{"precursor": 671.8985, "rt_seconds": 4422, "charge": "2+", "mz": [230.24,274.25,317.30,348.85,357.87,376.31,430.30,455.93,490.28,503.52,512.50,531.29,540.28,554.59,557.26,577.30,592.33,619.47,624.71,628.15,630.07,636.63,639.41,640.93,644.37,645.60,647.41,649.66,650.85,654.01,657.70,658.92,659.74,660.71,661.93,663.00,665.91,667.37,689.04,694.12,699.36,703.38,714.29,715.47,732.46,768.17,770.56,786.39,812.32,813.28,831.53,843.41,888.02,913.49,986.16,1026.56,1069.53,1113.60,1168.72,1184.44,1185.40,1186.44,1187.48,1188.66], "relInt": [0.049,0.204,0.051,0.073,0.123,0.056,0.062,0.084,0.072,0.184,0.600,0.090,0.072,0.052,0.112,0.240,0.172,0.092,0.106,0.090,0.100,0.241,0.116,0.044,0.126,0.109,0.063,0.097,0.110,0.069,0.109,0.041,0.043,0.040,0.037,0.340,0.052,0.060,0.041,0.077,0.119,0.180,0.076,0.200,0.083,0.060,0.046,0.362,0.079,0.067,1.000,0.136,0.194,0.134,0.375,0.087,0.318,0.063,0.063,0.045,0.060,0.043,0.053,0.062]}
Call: (tmt)-SLTLAAPGEVR
Match confidence: very high
Modified residues: a TMT 6/10/11-plex tag on the N-terminus
Calculated monoisotopic mass: 1341.7819 Da
Precursor mass error: +0.4 ppm
Protein's organism: Mus musculus
Measured neutral mass: 1341.782 Da
Residues the ladder does not order: P7-E9
Peak assignments:
274.25,y2
317.30,b1
430.30,b2
531.29,b3
540.28,y5-NH3
557.26,y5
644.37,b4
663.00,precursor-H2O^2+
699.36,y7
715.47,b5
786.39,b6
812.32,y8
913.49,y9
1026.56,y10
1069.53,b9
1168.72,b10

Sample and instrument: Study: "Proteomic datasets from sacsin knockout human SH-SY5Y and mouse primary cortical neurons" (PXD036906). This sample is of Mus musculus origin. Proteins were digested with trypsin. Fragmentation was carried out by CID. The fragment scans are low resolution (about ±0.5 m/z).